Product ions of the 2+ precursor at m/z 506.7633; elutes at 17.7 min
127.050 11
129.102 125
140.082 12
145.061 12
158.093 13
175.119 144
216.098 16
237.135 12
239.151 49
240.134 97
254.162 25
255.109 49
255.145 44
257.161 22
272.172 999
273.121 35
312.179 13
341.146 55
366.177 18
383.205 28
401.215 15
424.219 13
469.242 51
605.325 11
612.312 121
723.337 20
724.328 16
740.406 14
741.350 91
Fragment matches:
  127.050 b2-H2O
  145.061 b2
  158.093 y1-NH3
  175.119 y1
  216.098 internal-SQ
  254.162 y2-H2O
  255.109 b3-H2O
  255.145 y2-NH3
  257.161 internal-QK
  272.172 y2
  273.121 b3
  341.146 internal-PQD
  383.205 b4-H2O
  401.215 b4
  469.242 y8-H2O^2
  612.312 y5
  723.337 b7-H2O
  724.328 b7-NH3
  740.406 y6
  741.350 b7
Top hit: GSQKPQDPR [firm, 99%]
Molecular formula: C41H69N15O15 | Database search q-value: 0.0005 | Protein: E3 ubiquitin-protein ligase RNF5 (RNF5, Q99942) | Observed mass: 1011.512 Da | Order not fixed by the main ion series: G1-S2, P5-D7

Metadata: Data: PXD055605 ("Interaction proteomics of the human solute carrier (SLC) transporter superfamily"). Source organism: Homo sapiens. Sample conditions: strain: HEK 293 Jump In T-REx; material: cells; genotype: overexpression of strep-HA-tagged SLC15A3; treatment: doxycycline induction; dose: 1 µg/mL doxycycline; time: 24 h induction; medium: high-glucose DMEM with 10% FBS; extract: StrepTactin affinity purification. Digestion was done with trypsin. Spectra from Q Exactive, fragmentation method HCD.